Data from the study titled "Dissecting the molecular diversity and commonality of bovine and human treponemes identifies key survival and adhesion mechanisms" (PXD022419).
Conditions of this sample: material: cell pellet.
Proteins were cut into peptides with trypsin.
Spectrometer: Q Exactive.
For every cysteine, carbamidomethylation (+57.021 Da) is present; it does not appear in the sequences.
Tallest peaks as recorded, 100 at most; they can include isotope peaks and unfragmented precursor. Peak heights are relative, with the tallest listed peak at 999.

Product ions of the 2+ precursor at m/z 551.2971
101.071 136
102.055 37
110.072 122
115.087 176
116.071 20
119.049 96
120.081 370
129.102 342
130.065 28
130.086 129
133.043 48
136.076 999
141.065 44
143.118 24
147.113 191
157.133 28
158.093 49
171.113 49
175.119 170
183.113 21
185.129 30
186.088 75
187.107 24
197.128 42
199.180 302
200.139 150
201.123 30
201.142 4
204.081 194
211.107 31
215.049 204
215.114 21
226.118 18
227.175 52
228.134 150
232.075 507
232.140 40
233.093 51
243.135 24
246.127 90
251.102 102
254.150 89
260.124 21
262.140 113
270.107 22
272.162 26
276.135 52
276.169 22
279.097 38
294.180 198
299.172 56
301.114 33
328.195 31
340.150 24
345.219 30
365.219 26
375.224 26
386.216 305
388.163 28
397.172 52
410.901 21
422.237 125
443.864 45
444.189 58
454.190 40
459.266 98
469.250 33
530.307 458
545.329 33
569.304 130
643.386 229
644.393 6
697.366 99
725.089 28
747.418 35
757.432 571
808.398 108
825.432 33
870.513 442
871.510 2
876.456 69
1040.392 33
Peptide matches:
- ACINIANLGR - 99%
Mods: only the fixed ones; Intensity explained: 33%; Bonds covered: 8 of 9; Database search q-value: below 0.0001; Residues the ladder does not order: A1-C2
Ions assigned:
immonium C(cam)	133.043
y1-NH3	158.093
y1	175.119
a2	204.081
y2-NH3	215.114
b2	232.075
y2	232.140
int NIA	299.172
y3-NH3	328.195
y3	345.219
int CIN	388.163
y4	459.266
y5	530.307
y6	643.386
y6+i	644.393
y7	757.432
y8	870.513
y8+i	871.510
Further peaks fit a co-eluting peptide: YDQGAFGAFK/2 at m/z 552.26, with y1 147.113, b2 279.097, y2 294.180, y3 365.219, y4 422.237, y5 569.304, y7 697.366